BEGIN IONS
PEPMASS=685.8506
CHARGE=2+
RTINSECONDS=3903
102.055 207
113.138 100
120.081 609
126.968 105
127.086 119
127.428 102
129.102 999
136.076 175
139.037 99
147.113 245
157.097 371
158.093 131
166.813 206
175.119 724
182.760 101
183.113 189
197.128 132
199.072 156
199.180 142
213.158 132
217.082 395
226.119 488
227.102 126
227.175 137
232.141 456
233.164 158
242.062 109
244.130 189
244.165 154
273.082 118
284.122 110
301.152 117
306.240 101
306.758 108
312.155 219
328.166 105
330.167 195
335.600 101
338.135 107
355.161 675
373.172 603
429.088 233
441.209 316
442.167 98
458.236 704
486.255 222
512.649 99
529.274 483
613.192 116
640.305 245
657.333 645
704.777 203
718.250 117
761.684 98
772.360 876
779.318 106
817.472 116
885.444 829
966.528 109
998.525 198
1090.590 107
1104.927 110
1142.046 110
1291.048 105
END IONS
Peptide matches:
1. (carb)-LSELLDQAPEGR (prob. 99%)
Modifications: carbamylation on the N-terminus
Theoretical neutral mass: 1369.6838 Da
Share of listed intensity explained: 68%
Bonds covered: 10 of 11
Source protein: Mucosa-associated lymphoid tissue lymphoma translocation protein 1 (MALT1, Q9UDY8)
Residues: 41-52
Protein's organism: Homo sapiens
Measured neutral mass: 1369.687 Da
Residues whose order the peaks leave open: P9-E10
Annotation:
  129.102 a1
  772.360 y7
  885.444 y8
  175.119 y1
  458.236 y4
  355.161 b3-H2O
  657.333 y6
  373.172 b3
  226.119 b2-H2O
  529.274 y5
  232.141 y2
  217.082 int(SE)
  157.097 b1
  441.209 y4-NH3
  640.305 y6-NH3
  486.255 b4
  312.155 int(SEL-H2O)
  102.055 imm. E
  998.525 y9
  330.167 int(SEL)
  244.130 b2
  199.072 int(SE-H2O)
  199.180 int(LL-CO)
  227.175 int(LL)
  158.093 y1-NH3
  227.102 int(PE)
  284.122 int(PEG)

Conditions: Species sampled: Homo sapiens. Experimental condition: clinical group: histologically normal; time: adult; material: CD4+ T cells; extract: basic reversed-phase peptide fractionation; method: basic reversed-phase fractionation, LTQ Orbitrap Velos; fraction: 05. The enzyme used for digestion was trypsin. Dissociation method: HCD.